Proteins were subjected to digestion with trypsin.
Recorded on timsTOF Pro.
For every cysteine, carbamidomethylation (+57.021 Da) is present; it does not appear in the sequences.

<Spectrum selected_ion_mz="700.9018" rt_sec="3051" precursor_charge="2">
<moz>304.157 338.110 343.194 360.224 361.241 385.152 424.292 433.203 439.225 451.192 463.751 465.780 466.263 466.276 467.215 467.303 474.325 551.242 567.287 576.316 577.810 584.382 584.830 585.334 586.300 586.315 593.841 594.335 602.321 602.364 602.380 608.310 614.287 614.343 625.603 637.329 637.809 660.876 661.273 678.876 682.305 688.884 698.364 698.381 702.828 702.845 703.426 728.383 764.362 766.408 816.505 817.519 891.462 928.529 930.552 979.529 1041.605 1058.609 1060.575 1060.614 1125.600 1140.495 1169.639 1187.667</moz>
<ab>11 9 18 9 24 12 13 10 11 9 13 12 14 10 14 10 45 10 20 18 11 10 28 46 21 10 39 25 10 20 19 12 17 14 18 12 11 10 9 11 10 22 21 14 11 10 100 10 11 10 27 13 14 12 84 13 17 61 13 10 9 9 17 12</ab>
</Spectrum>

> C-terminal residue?
K, that is, lysine.

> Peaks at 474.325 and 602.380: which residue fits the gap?
A difference of 128.055 is observed; it matches glutamine (Q), residue mass 128.059.

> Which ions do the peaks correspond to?
y3 +TLK at 361.241, y4 +L at 474.325, y5 +Q at 602.380, y6 +T at 703.426, y7 +L at 816.505, y8 +N at 930.552, y8²⁺ at 465.780, y9 +Q at 1058.609, y10²⁺ +Q at 593.841, b3 +TIQ at 343.194, b6 +QNL at 698.381, y10-NH3 at 1169.639, y10-H2O²⁺ at 584.830, b5-H2O at 567.287

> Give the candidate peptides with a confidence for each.
TIQQNLTQLTLK (confidence 99%)

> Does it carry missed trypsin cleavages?
No missed cleavages.

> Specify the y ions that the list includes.
y3, y4, y5, y6, y7, y8, y9 and y10.